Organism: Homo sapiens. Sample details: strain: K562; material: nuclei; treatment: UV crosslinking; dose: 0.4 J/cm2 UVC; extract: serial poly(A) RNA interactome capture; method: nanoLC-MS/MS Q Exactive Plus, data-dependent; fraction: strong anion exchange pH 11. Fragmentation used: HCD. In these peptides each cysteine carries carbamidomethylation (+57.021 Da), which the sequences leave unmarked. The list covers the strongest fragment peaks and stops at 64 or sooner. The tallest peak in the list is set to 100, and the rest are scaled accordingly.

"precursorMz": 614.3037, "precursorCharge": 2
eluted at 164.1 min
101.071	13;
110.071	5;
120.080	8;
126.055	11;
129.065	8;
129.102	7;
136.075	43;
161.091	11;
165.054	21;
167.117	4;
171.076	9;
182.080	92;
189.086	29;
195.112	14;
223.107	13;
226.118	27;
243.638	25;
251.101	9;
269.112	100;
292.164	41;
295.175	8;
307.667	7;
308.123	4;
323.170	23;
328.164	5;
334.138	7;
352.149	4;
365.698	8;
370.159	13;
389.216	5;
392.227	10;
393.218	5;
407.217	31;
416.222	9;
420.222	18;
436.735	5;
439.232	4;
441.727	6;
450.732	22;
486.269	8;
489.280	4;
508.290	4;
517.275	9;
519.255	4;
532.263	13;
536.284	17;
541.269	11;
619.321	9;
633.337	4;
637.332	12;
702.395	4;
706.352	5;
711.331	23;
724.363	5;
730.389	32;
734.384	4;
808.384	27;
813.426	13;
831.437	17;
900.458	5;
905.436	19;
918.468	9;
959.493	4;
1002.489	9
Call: GAPPPPPPFTSY [very high]
Elemental formula: C60H82N12O16; Calculated monoisotopic mass: 1226.5972 Da; Error: -3.5 ppm; Matched intensity: 66%; Source protein: DAZ-associated protein 1 (DAZAP1, Q96EP5); Protein's organism: Homo sapiens; Precursor neutral mass: 1226.593 Da; Order not fixed by the main ion series: G1-A2, P7-F9
Annotated peaks: 101.071 [a2]; 120.080 [imm. F]; 129.065 [b2]; 136.075 [imm. Y]; 161.091 [TS-CO internal]; 167.117 [PP-CO internal]; 171.076 [TS-H2O internal]; 182.080 [y1]; 189.086 [TS internal]; 195.112 [PP internal]; 226.118 [b3]; 251.101 [y2-H2O]; 269.112 [y2]; 292.164 [PPP internal]; 295.175 [a4]; 323.170 [b4]; 352.149 [y3-H2O]; 370.159 [y3]; 389.216 [PPPP internal]; 392.227 [a5]; 420.222 [b5]; 439.232 [PPPF internal]; 486.269 [PPPPP internal]; 489.280 [a6]; 517.275 [b6]; 536.284 [PPPPF internal]; 633.337 [PPPPPF internal]; 637.332 [PPPPFT internal]; 711.331 [y6]; 808.384 [y7]; 905.436 [y8]; 959.493 [b10]; 1002.489 [y9]